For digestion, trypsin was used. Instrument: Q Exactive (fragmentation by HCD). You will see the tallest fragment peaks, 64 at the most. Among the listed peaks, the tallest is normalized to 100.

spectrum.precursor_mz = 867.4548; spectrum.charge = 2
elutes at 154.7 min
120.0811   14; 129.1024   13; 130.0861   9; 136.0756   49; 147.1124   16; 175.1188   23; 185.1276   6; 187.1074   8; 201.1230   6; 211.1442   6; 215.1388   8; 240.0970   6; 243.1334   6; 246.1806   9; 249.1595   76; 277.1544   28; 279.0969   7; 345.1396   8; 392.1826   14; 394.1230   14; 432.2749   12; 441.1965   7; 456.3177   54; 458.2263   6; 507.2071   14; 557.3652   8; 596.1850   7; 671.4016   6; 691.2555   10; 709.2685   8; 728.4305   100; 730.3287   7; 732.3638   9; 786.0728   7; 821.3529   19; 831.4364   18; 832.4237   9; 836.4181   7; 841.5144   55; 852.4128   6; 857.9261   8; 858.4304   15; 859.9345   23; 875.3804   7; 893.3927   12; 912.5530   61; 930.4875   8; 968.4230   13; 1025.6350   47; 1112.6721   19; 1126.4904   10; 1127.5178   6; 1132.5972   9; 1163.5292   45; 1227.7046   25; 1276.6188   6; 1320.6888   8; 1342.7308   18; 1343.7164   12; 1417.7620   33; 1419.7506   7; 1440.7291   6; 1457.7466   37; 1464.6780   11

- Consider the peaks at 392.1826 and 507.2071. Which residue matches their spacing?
  Peak-to-peak difference 115.0245; matches aspartate (D), residue mass 115.0269.

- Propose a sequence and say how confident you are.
  * IYDDN[+0.9840]SLAIGNTPLVK, 0.99

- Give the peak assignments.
  728.4305 is y7 | 249.1595 is a2 | 912.5530 is y9 | 841.5144 is y8 | 456.3177 is y4 | 136.0756 is imm. Y | 1025.6350 is y10 | 1457.7466 is y14 | 277.1544 is b2 | 1227.7046 is y12 | 1112.6721 is y11 | 1342.7308 is y13 | 147.1124 is y1 | 507.2071 is b4 | 392.1826 is b3 | 394.1230 is int YDD | 129.1024 is y1-H2O | 893.3927 is b8 | 691.2555 is b6-H2O | 246.1806 is y2 | 130.0861 is y1-NH3 | 709.2685 is b6 | 557.3652 is y5 | 875.3804 is b8-H2O | 279.0969 is int YD | 201.1230 is int SL | 671.4016 is y6 | 1440.7291 is y14-NH3 | 211.1442 is int PL | 185.1276 is int LA